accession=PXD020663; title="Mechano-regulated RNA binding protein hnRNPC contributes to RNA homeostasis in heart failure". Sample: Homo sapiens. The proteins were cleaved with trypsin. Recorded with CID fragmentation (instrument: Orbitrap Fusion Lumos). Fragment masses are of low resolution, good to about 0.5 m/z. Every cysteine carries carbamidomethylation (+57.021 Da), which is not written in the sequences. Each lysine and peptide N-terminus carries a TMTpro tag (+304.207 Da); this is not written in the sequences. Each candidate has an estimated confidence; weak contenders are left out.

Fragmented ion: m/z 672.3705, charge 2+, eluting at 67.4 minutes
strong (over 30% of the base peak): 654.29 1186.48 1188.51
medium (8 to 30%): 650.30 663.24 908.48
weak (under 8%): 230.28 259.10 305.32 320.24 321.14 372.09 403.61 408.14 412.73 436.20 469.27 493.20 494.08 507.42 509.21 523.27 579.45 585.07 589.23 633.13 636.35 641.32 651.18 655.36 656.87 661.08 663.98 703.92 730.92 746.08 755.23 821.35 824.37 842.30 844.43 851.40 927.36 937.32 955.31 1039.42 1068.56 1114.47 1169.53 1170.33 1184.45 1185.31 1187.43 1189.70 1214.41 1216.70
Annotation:
908.48  y(8)
436.20  b(1) +M
654.29  b(3) +SM
842.30  b(5) +TS
955.31  b(6) +I
1068.56  b(7) +L
1169.53  b(8) +T
824.37  b(5)-H2O
937.32  b(6)-H2O
408.14  a(1)
663.24  precursor-H2O++
655.36  b(3) 13C
Top hit: MSMTSILTR - 99%
Chemical formula: C50[13C]7H103N13[15N]2O17S2; Calculated monoisotopic mass: 1342.7273 Da; Matched intensity: 48%; Backbone bonds with an ion: 6 of 8; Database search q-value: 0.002; Protein match: Leiomodin-2 (LMOD2, Q6P5Q4); Position in protein: 342-350; Taxon: Homo sapiens